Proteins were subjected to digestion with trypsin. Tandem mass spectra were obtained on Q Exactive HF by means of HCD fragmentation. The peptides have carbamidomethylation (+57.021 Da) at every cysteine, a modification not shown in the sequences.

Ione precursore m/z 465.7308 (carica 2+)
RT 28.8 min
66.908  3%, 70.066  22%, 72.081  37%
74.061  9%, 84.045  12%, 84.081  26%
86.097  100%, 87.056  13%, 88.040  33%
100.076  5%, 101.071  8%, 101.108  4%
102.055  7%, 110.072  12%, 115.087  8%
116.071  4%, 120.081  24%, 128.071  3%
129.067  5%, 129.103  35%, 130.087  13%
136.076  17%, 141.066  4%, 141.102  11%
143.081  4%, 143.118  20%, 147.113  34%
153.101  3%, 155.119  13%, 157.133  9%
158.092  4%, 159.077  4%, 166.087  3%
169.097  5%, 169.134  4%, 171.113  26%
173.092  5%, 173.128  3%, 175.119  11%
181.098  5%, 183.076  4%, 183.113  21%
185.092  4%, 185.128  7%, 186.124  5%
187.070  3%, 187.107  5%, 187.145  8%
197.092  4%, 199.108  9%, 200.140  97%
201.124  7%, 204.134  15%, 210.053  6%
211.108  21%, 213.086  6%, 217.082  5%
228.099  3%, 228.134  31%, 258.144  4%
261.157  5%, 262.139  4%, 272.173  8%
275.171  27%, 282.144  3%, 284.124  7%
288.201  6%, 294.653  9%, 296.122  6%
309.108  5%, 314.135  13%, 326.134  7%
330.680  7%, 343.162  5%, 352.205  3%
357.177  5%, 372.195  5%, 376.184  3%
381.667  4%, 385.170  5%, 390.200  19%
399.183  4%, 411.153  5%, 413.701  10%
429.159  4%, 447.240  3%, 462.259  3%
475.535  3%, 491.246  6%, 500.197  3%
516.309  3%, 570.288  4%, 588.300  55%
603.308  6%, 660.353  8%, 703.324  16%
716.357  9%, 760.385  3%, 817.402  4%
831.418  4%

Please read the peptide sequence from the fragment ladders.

The precursor has m/z 465.7308 and charge 2+, which gives a neutral mass of 929.447 Da.

Series: y; read from: C-terminus; start: water plus a proton (19.018):
y1 147.113: +128.095 = K
y2 204.134: +57.021 = G
y3 275.171: +71.037 = A
y4 390.200: +115.029 = D
y5 491.246: +101.046 = T
y6 588.300: +97.054 = P
y7 703.324: +115.024 = D
Whole peptide (MH+) minus the last y ion: 227.13 = a mass that would fit A + R, or L/I + N, or Q + V

b ladder (N-terminus first), start = proton (1.007):
b2 228.134: +227.127 = a mass that would fit A + R, or L/I + N, or Q + V
b3 343.162: +115.028 = D

Reading, N- to C-terminus: {227.127}DPTDAGK (unresolved stretches are given as masses).

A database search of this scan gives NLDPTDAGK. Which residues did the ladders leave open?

227.127 = NL (calculated 227.127)
The whole peptide comes to 929.445 Da, against 929.447 measured.

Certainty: firm
Peak labels: imm P 70.07; imm T 74.06; imm K-NH3 84.08; imm L/I 86.10; a1 87.06; imm D 88.04; int. AG-CO 101.07; imm K 101.11; int. AG 129.07; y1-H2O 129.10; y1-NH3 130.09; y1 147.11; int. DA-CO 159.08; int. PT-CO 171.11; int. PT-H2O 181.10; int. DP-CO 185.09; y2-H2O 186.12; int. DA 187.07; y2-NH3 187.11; int. PT 199.11; a2 200.14; y2 204.13; b2-NH3 211.11; int. DP 213.09; int. TD 217.08; b2 228.13; y3-NH3 258.14; y3 275.17; y6++ 294.65; int. DPT-H2O 296.12; int. DPT 314.14; b3-NH3 326.13; b3 343.16; int. PTDA 385.17; y4 390.20; int. DPTD 429.16; y5 491.25; y6-H2O 570.29; y6 588.30; y7 703.32